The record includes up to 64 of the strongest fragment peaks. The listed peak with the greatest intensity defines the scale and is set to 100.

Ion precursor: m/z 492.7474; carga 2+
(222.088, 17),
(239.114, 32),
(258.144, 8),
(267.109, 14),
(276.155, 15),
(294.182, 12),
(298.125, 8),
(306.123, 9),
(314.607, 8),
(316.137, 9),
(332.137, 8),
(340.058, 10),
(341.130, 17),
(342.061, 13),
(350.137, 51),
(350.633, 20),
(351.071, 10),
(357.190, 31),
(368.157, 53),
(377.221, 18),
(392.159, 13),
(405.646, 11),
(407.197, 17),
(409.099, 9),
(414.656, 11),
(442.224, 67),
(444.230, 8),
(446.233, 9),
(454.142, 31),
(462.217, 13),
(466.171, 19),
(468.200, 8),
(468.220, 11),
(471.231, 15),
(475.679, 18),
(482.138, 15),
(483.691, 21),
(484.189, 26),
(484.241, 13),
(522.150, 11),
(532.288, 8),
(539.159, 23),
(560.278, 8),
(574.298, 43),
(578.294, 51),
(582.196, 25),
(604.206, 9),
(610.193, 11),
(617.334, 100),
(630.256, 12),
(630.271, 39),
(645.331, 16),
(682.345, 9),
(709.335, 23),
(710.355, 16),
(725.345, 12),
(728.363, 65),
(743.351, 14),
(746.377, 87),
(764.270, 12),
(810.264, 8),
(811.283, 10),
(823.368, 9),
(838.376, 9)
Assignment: THEPLMEK (almost certain)
Modified residues: none
Precursor mass error: +5.7 ppm
Matched intensity: 42%
Bond coverage: 6 of 7
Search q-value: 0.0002
Neutral mass: 983.480 Da
Peak assignments:
mz,ion
276.155,y2
407.197,y3
617.334,y5
746.377,y6
442.224,y7(2+)
239.114,b2
368.157,b3
578.294,b5
709.335,b6
838.376,b7
258.144,y2-18
728.363,y6-18
560.278,b5-18
267.109,HE internal
471.231,EPLM internal

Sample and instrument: Species: Adineta vaga. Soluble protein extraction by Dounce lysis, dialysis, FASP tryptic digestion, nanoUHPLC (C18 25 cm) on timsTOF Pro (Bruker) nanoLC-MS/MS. Sample conditions: material: whole animal soluble protein extract. Digestion: trypsin. The instrument in this experiment was timsTOF Pro.